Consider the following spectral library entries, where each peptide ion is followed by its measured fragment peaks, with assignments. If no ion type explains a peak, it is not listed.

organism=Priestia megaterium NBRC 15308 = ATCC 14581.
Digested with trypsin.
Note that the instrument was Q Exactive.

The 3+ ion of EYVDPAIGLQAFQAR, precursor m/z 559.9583
120.081 ... 0.36 Imm-F
136.076 ... 0.19 Imm-Y
141.102 ... 0.19 int(PA-CO)
143.118 ... 0.29 int(IG-CO)
157.108 ... 0.02 y1-H2O
158.092 ... 0.11 y1-NH3
169.097 ... 0.54 int(PA)
171.113 ... 0.16 int(IG)
172.108 ... 0.03 int(QA-CO)
175.119 ... 0.39 y1
185.091 ... 0.05 int(DP-CO)
187.107 ... 0.04 int(VD-CO)
191.118 ... 0.06 int(AF-CO)
200.103 ... 0.05 int(QA)
213.087 ... 0.11 int(DP)
215.102 ... 0.14 int(VD)
219.113 ... 0.05 int(AF)
229.129 ... 0.06 y2-NH3
242.150 ... 0.08 int(LQ)
246.156 ... 0.24 y2
265.116 ... 0.33 a2
275.103 ... 0.09 b2-H2O
276.134 ... 0.14 int(FQ)
282.181 ... 0.11 int(PAI)
284.124 ... 0.32 int(DPA)
293.112 ... 0.09 b2
299.172 ... 0.07 int(GLQ)
347.171 ... 0.15 int(QAF)
357.187 ... 0.12 y3-NH3
370.210 ... 0.05 int(GLQA)
374.170 ... 0.13 b3-H2O
374.214 ... 0.21 y3
397.209 ... 0.03 int(DPAI)
452.287 ... 0.03 int(PAIGL)
489.197 ... 0.16 b4-H2O
504.255 ... 0.09 y4-NH3
507.209 ... 0.03 b4
521.282 ... 0.68 y4
575.293 ... 0.04 y5-NH3
580.345 ... 0.02 int(PAIGLQ)
586.250 ... 0.18 b5-H2O
592.319 ... 1.00 y5
657.287 ... 0.07 b6-H2O
675.297 ... 0.12 b6
703.352 ... 0.31 y6-NH3
720.378 ... 0.56 y6
827.392 ... 0.03 b8-H2O
833.464 ... 0.10 y7
845.403 ... 0.12 b8
873.454 ... 0.07 y8-NH3
890.483 ... 0.53 y8
986.547 ... 0.02 y9-NH3
1003.567 ... 0.14 y9
1074.608 ... 0.04 y10
Confidence in the match: very high, 99%